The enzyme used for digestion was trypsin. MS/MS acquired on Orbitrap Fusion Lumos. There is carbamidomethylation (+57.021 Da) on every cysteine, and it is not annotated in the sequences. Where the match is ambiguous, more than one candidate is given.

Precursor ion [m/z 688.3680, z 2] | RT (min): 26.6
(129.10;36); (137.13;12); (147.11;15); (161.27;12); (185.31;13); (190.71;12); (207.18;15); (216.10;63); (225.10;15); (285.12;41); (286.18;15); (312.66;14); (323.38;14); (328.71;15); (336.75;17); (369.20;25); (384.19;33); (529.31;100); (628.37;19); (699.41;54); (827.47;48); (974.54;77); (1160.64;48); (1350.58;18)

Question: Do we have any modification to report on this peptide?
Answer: No, there is none to report.

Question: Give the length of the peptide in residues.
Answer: Peptide length = 12 residues.

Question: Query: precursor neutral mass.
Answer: From (m/z − 1.00728) × 2 we get 1374.721 Da.

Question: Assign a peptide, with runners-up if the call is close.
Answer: SQSVFQAVPERK (0.99)

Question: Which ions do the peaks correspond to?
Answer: y1-18 129.10, y1 147.11, b2 216.10, b3-18 285.12, y2-17 286.18, b4-18 384.19, y4 529.31, y5 628.37, y6 699.41, y7 827.47, y8 974.54, y10 1160.64